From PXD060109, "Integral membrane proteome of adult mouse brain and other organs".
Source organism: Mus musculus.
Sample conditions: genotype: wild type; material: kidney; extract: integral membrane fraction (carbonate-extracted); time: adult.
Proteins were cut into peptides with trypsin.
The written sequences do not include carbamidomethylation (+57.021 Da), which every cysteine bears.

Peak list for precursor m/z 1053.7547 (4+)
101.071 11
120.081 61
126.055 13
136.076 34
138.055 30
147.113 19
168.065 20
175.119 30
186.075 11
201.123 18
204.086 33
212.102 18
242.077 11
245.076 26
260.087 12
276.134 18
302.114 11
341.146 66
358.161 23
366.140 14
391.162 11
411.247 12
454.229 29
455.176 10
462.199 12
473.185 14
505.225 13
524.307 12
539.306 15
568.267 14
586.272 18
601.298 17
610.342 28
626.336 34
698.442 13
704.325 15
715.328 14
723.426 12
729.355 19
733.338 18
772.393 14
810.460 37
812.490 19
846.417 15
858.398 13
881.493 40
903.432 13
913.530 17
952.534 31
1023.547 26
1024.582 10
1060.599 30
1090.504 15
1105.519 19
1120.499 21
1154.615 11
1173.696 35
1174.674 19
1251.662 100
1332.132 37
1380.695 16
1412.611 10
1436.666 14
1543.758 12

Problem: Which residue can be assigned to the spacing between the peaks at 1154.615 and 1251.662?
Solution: Taking the difference yields 97.047, in agreement with proline (P), residue mass 97.053.

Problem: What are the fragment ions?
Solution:
175.119,y1 +R
411.247,y3 +VH
539.306,y4 +Q
610.342,y5 +A
723.426,y6 +L
810.460,y7 +S
881.493,y8 +A
952.534,y9 +A
1154.615,y11 +MA
1251.662,y12 +P
626.336,y12^2
1380.695,y13 +E
1543.758,y14 +Y
772.393,y14^2
903.432,y16^2 +FD
1105.519,y19^2 +FQE
1332.132,y23^2
473.185,b4
586.272,b5 +L
733.338,b6 +F
846.417,b7 +L
1090.504,b9 +ED
1436.666,b12 +FQA
455.176,b4-H2O
568.267,b5-H2O
715.328,b6-H2O
201.123,a2
212.102,PN internal
245.076,DE internal
276.134,FQ internal
341.146,PNE internal
358.161,DEL internal
391.162,DFQ internal
454.229,LPNE internal
462.199,DFQA internal
601.298,PNELF internal
729.355,PNELFQ internal
101.071,imm. Q
120.081,imm. F
136.076,imm. Y

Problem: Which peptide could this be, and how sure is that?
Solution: EVDELFLEDFQALPNELFQEFDYEPMAAASLAQVHR
Reliability: confident

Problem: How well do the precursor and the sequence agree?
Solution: The deviation from the calculated m/z of 1053.7531 is +1.5 ppm.

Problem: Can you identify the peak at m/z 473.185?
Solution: The peak at m/z 473.185 is the ion b4, which here means the first 4 residues (EVDE), charge 1+.